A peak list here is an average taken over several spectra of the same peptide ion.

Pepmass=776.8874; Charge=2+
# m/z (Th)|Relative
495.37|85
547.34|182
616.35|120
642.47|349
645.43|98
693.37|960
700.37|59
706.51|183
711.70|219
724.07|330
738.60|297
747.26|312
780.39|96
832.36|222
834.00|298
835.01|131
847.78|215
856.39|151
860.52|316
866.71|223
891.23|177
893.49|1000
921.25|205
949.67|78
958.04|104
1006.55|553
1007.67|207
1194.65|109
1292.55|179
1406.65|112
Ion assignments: {"y6": 693.37, "y7 +S": 780.39, "y8 +L": 893.49, "y9 +L": 1006.55, "y12 +SQA": 1292.55, "b5": 547.34, "b8 +LLS": 860.52, "b13": 1406.65, "b6-H2O": 642.47, "y9 M+1": 1007.67}
What it could be:
#1 FISQALLSGC(+57.02)DDVK (prob. 90%)
Calculated monoisotopic mass: 1551.7603 Da | Bonds covered: 6 of 13

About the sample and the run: This sample is of Plasmodium falciparum origin. Fragmentation was carried out by CID. Fragment masses are of low resolution, good to about 0.5 m/z.